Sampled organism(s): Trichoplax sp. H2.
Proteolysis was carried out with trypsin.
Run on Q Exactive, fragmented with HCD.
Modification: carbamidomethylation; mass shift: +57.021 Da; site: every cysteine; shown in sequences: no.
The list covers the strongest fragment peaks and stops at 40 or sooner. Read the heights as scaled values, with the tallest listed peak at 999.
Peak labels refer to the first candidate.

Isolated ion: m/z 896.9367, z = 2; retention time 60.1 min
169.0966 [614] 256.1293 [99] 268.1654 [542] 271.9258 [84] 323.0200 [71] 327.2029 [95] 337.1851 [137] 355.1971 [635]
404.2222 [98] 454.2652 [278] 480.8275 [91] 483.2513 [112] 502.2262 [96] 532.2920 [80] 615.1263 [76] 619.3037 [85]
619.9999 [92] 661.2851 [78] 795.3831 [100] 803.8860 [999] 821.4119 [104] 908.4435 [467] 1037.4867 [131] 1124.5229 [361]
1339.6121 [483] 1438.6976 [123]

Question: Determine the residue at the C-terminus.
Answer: It is arginine (R).

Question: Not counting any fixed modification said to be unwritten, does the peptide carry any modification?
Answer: No, none.

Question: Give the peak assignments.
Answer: y(3) +TQR = 404.22, y(5) +GA = 532.29, y(8) +TTS = 821.41, y(9) +S = 908.44, y(10) +E = 1037.49, y(11) +S = 1124.52, y(13) +SQ = 1339.61, y(14) +V = 1438.70, y(16)²⁺ +PA = 803.89, b(4) = 355.20, b(5) +V = 454.27, y(16)-NH3²⁺ = 795.38, b(2)-H2O = 169.10, b(4)-H2O = 337.19, a(4) = 327.20, internal SPA = 256.13, internal PAV = 268.17

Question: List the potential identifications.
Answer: VSPAVSQSESTTSGATQR, 0.99